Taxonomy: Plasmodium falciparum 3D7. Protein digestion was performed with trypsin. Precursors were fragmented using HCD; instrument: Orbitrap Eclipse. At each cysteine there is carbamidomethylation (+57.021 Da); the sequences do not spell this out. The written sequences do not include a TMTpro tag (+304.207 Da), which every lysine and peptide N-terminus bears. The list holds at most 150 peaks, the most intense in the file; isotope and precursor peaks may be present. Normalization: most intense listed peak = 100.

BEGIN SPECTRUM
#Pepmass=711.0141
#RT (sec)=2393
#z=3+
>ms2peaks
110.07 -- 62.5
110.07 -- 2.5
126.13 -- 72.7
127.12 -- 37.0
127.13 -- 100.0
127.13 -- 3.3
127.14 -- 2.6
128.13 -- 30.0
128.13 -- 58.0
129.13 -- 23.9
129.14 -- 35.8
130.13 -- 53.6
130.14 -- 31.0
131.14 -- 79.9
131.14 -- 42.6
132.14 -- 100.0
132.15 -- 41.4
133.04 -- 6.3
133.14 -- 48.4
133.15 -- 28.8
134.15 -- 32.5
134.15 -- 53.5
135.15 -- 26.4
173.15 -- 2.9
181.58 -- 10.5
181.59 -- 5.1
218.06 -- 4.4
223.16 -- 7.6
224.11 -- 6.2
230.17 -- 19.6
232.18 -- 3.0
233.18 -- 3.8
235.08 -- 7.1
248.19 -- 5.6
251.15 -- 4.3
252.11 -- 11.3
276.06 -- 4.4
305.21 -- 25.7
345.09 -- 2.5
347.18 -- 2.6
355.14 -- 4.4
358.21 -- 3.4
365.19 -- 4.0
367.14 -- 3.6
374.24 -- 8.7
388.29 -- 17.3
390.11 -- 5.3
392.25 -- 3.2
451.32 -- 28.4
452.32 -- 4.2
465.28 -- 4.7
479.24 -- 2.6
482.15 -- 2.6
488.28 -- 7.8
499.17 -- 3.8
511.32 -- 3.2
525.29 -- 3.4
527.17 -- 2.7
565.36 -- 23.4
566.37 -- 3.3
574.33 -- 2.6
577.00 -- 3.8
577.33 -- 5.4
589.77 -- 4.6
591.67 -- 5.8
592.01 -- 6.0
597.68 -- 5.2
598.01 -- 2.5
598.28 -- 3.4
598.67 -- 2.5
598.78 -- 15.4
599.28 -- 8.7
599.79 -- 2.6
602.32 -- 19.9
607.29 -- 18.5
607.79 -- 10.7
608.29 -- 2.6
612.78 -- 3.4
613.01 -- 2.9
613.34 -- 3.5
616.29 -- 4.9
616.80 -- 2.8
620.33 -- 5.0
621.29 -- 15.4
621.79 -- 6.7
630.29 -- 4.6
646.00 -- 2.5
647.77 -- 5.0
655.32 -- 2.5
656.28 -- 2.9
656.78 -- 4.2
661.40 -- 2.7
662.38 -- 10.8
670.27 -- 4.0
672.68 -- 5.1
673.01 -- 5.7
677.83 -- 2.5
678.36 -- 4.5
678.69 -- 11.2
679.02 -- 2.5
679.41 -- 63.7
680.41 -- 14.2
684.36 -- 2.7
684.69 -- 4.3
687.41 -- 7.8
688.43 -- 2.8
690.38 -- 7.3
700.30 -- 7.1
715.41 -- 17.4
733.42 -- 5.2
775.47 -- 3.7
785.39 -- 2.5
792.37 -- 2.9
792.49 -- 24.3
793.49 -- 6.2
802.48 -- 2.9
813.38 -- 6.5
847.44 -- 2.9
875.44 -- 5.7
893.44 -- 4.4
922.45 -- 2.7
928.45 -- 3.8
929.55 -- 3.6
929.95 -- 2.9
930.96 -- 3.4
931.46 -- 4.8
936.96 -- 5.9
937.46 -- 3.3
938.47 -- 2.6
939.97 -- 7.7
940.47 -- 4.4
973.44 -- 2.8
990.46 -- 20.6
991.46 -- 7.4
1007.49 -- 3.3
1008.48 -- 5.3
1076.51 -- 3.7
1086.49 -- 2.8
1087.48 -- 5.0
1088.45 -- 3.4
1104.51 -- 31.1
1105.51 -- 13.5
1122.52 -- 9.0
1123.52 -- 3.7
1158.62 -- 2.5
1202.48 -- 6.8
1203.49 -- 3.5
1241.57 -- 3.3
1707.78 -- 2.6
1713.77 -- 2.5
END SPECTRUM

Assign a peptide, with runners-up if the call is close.
S[+79.9663]NNLCDNHINNK
Confidence in the match: 0.99

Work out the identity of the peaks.
imm. H = 110.07, reporter ion = 126.13, reporter ion = 127.12, reporter ion = 127.13, reporter ion = 127.13, reporter ion = 127.14, reporter ion = 128.13, reporter ion = 128.13, reporter ion = 129.13, reporter ion = 129.14, reporter ion = 130.13, reporter ion = 130.14, reporter ion = 131.14, reporter ion = 131.14, reporter ion = 132.14, reporter ion = 132.15, imm. C(cam) = 133.04, reporter ion = 133.14, reporter ion = 133.15, reporter ion = 134.15, reporter ion = 134.15, reporter ion = 135.15, HI-CO internal = 223.16, NH-CO internal = 224.11, HI internal = 251.15, NH internal = 252.11, CD internal = 276.06, whole tag = 305.21, NHI internal = 365.19, DNH internal = 367.14, CDN internal = 390.11, y1 = 451.32, y1 isotope = 452.32, y5 2+ = 465.28, NHIN internal = 479.24, b2-H3PO4 = 488.28, CDNH internal = 527.17, y2 = 565.36, y2 isotope = 566.37, b3-H3PO4 = 602.32, b8-H3PO4 2+ = 621.29, b8-H3PO4 2+ isotope = 621.79, y3-H2O = 661.40, y3-NH3 = 662.38, b8 2+ = 670.27, b9-H3PO4 2+ = 677.83, parent-H3PO4 3+ = 678.36, y3 = 679.41, y3 isotope = 680.41, b3 = 700.30, b4-H3PO4 = 715.41, y4-NH3 = 775.47, a4 = 785.39, y4 = 792.49, y4 isotope = 793.49, b4 = 813.38, b5-H3PO4 = 875.44, y5 = 929.55, b6-H3PO4 = 990.46, b6-H3PO4 isotope = 991.46, b6 = 1088.45, b7-H3PO4 = 1104.51, b7-H3PO4 isotope = 1105.51, y7 = 1158.62, b7 = 1202.48, b7 isotope = 1203.49, b8-H3PO4 = 1241.57

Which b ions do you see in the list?
b3, b4, b6, b7 and b8.

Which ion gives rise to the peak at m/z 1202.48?
The ion b7 accounts for m/z 1202.48: the first 7 residues (SNNLCDN), charge 1+.